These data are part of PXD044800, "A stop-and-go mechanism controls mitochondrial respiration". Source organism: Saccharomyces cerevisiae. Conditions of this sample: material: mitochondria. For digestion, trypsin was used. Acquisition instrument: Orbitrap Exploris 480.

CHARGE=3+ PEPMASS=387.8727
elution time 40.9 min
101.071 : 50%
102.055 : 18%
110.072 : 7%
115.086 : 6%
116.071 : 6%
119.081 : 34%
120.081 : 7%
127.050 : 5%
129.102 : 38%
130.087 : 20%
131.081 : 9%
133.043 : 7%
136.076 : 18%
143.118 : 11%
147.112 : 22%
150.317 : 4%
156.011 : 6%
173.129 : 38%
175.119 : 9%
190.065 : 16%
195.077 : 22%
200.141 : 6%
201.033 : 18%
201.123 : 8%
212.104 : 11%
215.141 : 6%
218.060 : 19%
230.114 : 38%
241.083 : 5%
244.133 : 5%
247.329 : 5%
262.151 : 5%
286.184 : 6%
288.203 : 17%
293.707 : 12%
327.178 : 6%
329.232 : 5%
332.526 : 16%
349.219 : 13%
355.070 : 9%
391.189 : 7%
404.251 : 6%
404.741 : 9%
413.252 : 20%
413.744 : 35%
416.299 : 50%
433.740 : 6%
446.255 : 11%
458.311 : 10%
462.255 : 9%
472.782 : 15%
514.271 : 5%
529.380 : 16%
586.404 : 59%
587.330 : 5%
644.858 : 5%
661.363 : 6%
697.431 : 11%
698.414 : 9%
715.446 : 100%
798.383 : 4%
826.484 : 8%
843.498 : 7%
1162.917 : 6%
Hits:
- GC(cam)TQEGILRK: 99%
Theoretical neutral mass: 1160.5972 Da
Precursor error: -0.8 ppm
Bond coverage: 7 of 9
Protein match: Small ribosomal subunit protein uS4m (NAM9, P27929)
Position in protein: 238-247
Precursor neutral mass: 1160.596 Da
Marked peaks:
immonium Q: 101.07
immonium E: 102.06
y1-H2O: 129.10
y1-NH3: 130.09
immonium C(cam): 133.04
y1: 147.11
a2: 190.07
y3-NH3 2+: 200.14
internal-TQ-H2O: 212.10
b2: 218.06
internal-TQ: 230.11
y2-NH3: 286.18
y5 2+: 293.71
y6-H2O 2+: 349.22
y7-H2O 2+: 413.25
y7-NH3 2+: 413.74
y3: 416.30
y8 2+: 472.78
y4: 529.38
y5: 586.40
y6-H2O: 697.43
y6-NH3: 698.41
y6: 715.45
y7-NH3: 826.48
y7: 843.50